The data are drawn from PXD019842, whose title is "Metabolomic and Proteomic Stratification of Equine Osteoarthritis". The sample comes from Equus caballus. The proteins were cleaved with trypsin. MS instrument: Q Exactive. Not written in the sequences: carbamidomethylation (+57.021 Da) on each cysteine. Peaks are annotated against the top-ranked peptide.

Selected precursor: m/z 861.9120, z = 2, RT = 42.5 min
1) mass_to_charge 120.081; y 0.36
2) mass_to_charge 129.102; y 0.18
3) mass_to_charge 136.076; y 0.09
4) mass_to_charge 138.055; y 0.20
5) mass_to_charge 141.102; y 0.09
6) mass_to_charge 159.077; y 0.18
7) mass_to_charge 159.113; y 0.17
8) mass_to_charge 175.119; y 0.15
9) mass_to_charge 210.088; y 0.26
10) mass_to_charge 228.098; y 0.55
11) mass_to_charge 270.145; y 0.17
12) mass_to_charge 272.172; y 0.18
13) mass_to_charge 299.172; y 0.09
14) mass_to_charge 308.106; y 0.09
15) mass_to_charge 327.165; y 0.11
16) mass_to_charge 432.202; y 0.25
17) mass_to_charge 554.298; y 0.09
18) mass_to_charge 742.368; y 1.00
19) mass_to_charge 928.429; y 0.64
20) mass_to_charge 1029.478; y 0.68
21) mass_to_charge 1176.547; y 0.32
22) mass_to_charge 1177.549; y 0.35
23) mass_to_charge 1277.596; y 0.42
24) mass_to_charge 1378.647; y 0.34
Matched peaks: y1 at 175.119; y2 at 272.172; y3 at 432.202; y6 at 742.368; y8 at 928.429; y9 at 1029.478; y10 at 1176.547; y11 at 1277.596; y12 at 1378.647; b2 at 159.077; b3-H2O at 228.098; b4-H2O at 327.165; imm(F) at 120.081; y10 13C at 1177.549
What it could be: {"ASSVTTFTGEPNVCPR": "99%"}
Modified residues: only the fixed ones | Monoisotopic mass: 1721.8043 Da | Mass error: +3.0 ppm | Share of listed intensity explained: 80% | Bond coverage: 10 of 15 | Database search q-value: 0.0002 | Protein's organism: Equus caballus | Stretches of unproven order: A1-S2, S3-V4, G9-E10, P11-V13